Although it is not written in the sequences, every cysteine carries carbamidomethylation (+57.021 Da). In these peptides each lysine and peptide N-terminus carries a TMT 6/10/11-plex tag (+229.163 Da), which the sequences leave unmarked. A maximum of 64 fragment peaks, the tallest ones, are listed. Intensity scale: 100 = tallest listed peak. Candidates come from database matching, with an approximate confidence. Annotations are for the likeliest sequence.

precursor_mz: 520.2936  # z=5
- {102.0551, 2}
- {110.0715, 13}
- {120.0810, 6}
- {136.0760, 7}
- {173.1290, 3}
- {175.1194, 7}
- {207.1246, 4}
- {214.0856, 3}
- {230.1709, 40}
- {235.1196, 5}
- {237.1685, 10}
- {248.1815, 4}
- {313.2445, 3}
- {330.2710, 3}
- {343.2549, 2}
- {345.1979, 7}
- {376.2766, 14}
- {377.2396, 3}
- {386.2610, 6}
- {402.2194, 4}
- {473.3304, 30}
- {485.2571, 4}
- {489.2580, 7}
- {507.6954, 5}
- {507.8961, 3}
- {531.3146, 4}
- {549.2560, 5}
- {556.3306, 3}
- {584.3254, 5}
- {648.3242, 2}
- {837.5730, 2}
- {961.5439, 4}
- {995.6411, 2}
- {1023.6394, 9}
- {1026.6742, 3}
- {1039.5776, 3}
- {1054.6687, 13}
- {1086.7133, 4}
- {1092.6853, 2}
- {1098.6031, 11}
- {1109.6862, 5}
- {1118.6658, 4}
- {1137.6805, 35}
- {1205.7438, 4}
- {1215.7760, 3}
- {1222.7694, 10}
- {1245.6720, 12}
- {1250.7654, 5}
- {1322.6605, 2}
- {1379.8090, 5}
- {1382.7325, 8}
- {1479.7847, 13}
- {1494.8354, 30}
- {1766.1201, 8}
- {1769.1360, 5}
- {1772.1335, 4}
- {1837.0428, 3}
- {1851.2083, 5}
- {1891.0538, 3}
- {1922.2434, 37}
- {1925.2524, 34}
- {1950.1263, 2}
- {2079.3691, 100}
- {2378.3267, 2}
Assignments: 110.0715 [imm. H], 120.0810 [imm. F], 175.1194 [y1], 230.1709 [cleaved tag], 345.1979 [b1], 402.2194 [b2], 485.2571 [b3-CH4SO], 489.2580 [y3], 549.2560 [b3], 584.3254 [b4-CH4SO], 648.3242 [b4], 961.5439 [y5], 1054.6687 [b6-CH4SO], 1098.6031 [y6], 1118.6658 [b6], 1245.6720 [y7], 1382.7325 [y8], 1479.7847 [y9], 1837.0428 [y10], 1950.1263 [y11]
Top candidate: N(+0.98)GM(+15.99)VLKPHFHKDWQR
Probability correct: 0.99
Modified residues: deamidation on N1 and oxidation on M3; Explained intensity: 28%; Cleavages seen: 12 of 14; Protein: Large ribosomal subunit protein eL13 (RPL13, P26373); Residues the ladder does not order: K11-D12, W13-Q14

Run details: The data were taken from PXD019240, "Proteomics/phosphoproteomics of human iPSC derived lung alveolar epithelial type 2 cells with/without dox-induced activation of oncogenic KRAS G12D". The sample derives from Homo sapiens. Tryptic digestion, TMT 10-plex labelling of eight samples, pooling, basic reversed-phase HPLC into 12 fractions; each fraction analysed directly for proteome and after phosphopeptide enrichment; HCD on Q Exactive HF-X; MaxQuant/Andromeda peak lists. Experimental condition: strain: iPSC line with NKX2-1 GFP and SFTPC tdTomato reporters; material: iPSC-derived alveolar epithelial type 2 cells; genotype: doxycycline-inducible KRAS G12D in AAVS1; extract: whole proteome; tmt mix: doxycycline vs vehicle. Proteolysis was carried out with trypsin. For these measurements the instrument was Q Exactive HF-X. Processing: isotope clusters collapsed and converted to charge 1; other peaks left as measured.